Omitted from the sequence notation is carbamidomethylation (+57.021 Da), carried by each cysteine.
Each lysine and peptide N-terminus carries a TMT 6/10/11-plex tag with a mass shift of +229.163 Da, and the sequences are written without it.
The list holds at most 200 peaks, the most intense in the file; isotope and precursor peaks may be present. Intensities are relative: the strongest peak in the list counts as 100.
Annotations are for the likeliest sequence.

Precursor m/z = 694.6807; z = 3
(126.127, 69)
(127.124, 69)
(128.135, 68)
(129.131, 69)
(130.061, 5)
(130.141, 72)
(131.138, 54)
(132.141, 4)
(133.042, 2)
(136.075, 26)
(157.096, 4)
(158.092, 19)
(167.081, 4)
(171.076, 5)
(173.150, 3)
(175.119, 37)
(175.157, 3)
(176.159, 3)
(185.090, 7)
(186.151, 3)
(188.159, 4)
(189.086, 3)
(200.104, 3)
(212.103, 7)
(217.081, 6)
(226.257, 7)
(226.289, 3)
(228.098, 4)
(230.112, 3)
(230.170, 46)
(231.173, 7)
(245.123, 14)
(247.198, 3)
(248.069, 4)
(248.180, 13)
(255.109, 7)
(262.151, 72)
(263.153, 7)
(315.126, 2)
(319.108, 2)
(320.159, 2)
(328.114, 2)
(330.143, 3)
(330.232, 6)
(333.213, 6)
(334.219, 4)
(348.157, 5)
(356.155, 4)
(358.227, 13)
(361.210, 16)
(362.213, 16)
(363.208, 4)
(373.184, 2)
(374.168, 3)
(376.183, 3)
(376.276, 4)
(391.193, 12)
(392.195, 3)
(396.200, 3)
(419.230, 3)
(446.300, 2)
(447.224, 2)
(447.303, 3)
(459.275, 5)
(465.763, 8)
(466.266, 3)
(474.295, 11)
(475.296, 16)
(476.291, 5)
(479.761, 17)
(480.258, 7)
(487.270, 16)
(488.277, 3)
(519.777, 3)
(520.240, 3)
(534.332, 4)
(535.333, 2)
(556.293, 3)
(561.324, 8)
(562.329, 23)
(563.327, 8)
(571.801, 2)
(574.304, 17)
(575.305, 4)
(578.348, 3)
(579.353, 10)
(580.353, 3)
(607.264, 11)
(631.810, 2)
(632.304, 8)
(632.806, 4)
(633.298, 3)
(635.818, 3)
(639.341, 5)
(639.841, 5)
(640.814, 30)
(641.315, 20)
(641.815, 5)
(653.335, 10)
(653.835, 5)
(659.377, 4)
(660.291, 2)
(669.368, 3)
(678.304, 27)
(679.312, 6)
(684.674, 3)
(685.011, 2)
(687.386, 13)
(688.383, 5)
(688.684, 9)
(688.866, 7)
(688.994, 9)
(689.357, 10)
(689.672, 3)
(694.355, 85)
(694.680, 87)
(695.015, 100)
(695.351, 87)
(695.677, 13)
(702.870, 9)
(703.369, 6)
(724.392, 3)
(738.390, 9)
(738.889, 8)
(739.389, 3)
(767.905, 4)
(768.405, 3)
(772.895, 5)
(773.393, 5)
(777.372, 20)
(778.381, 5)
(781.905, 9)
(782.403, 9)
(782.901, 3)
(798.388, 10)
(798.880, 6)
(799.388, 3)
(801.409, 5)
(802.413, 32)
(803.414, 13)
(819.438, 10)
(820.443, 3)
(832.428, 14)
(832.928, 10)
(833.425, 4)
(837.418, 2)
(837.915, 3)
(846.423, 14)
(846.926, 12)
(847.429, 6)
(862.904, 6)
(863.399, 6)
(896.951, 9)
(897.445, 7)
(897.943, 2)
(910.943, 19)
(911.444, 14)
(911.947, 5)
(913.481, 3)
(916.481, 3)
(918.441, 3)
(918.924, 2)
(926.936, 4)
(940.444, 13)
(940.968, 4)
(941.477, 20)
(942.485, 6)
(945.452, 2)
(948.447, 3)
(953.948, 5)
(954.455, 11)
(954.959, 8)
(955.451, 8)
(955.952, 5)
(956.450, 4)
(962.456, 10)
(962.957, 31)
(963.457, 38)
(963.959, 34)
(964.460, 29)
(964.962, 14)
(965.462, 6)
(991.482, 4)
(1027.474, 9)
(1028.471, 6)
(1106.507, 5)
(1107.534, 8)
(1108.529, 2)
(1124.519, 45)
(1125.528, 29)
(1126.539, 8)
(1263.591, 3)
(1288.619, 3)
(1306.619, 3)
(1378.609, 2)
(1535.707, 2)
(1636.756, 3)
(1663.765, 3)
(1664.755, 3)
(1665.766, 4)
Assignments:
| m/z | ion |
|---|---|
| 175.119 | y1 +R |
| 262.151 | y2 +S |
| 391.193 | y3 +E |
| 520.240 | y4 +E |
| 607.264 | y5 +S |
| 678.304 | y6 +A |
| 777.372 | y7 +V |
| 940.444 | y8 +Y |
| 1027.474 | y9 +S |
| 1124.519 | y10 +P |
| 640.814 | y11(2+) +R |
| 798.388 | y14(2+) +SLD |
| 862.904 | y15(2+) +E |
| 358.227 | b1 +Q |
| 487.270 | b2 +E |
| 574.304 | b3 +S |
| 687.386 | b4 +L |
| 802.413 | b5 +D |
| 479.761 | b6(2+) +R |
| 571.801 | b8(2+) +PS |
| 653.335 | b9(2+) +Y |
| 702.870 | b10(2+) +V |
| 738.390 | b11(2+) +A |
| 781.905 | b12(2+) +S |
| 846.423 | b13(2+) +E |
| 910.943 | b14(2+) +E |
| 954.455 | b15(2+) +S |
| 158.092 | y1-NH3 |
| 245.123 | y2-NH3 |
| 373.184 | y3-H2O |
| 374.168 | y3-NH3 |
| 660.291 | y6-H2O |
| 1106.507 | y10-H2O |
| 1263.591 | y11-NH3 |
| 631.810 | y11-H2O(2+) |
| 632.304 | y11-NH3(2+) |
| 1378.609 | y12-NH3 |
| 556.293 | b3-H2O |
| 519.777 | b7-NH3(2+) |
| 772.895 | b12-H2O(2+) |
| 773.393 | b12-NH3(2+) |
| 837.418 | b13-H2O(2+) |
| 837.915 | b13-NH3(2+) |
| 945.452 | b15-H2O(2+) |
| 330.232 | a1 |
| 459.275 | a2 |
| 688.684 | parent-H2O(3+) |
| 694.680 | parent(3+) |
| 157.096 | internal PS-CO |
| 167.081 | internal PS-H2O |
| 185.090 | internal PS |
| 189.086 | internal ES-CO |
| 217.081 | internal ES |
| 330.143 | internal PSY-H2O |
| 348.157 | internal PSY |
| 447.224 | internal PSYV |
| 136.075 | Y immonium |
| 230.170 | intact tag |
| 126.127 | tag reporter |
| 127.124 | tag reporter |
| 128.135 | tag reporter |
| 129.131 | tag reporter |
| 130.141 | tag reporter |
| 131.138 | tag reporter |
| 132.141 | tag reporter isotope |
| 231.173 | intact tag isotope |
| 263.153 | y2 isotope |
| 392.195 | y3 isotope |
| 480.258 | b6(2+) isotope |
| 488.277 | b2 isotope |
| 575.305 | b3 isotope |
| 632.806 | y11-NH3(2+) isotope |
| 641.315 | y11(2+) isotope |
| 641.815 | y11(2+) 2nd isotope |
| 653.835 | b9(2+) isotope |
| 679.312 | y6 isotope |
| 695.015 | parent(3+) isotope |
| 695.351 | parent(3+) 2nd isotope |
| 703.369 | b10(2+) isotope |
| 738.889 | b11(2+) isotope |
| 739.389 | b11(2+) 2nd isotope |
| 778.381 | y7 isotope |
| 782.403 | b12(2+) isotope |
| 782.901 | b12(2+) 2nd isotope |
| 803.414 | b5 isotope |
| 846.926 | b13(2+) isotope |
| 847.429 | b13(2+) 2nd isotope |
| 863.399 | y15(2+) isotope |
| 911.444 | b14(2+) isotope |
| 911.947 | b14(2+) 2nd isotope |
| 954.959 | b15(2+) isotope |
| 1028.471 | y9 isotope |
| 1125.528 | y10 isotope |
| 1126.539 | y10 2nd isotope |
Proposed peptide: QESLDRPSYVASEESR (secure)
Modified residues: only the fixed ones; Elemental formula: C84[13C]4H141N24[15N]O33; Mass error: -1.2 ppm; Explained intensity: 67%; Protein match: Ankyrin repeat and SOCS box protein 6 (ASB6, Q9NWX5); Protein positions: 33-48; Organism: Homo sapiens; Measured neutral mass: 2081.020 Da; Residues the ladder does not order: none

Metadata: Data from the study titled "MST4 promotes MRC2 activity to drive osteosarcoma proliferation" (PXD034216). The specimen is from Homo sapiens. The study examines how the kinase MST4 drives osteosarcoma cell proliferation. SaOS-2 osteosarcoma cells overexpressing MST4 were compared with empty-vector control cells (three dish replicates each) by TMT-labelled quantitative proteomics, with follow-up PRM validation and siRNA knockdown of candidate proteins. Conditions of this sample: strain: SaOS-2; material: osteosarcoma cells; tmt mix: MST4 overexpression and empty vector control, three replicates each. Peptides were produced with trypsin as the protease. Precursors were fragmented using HCD; instrument: Orbitrap Fusion.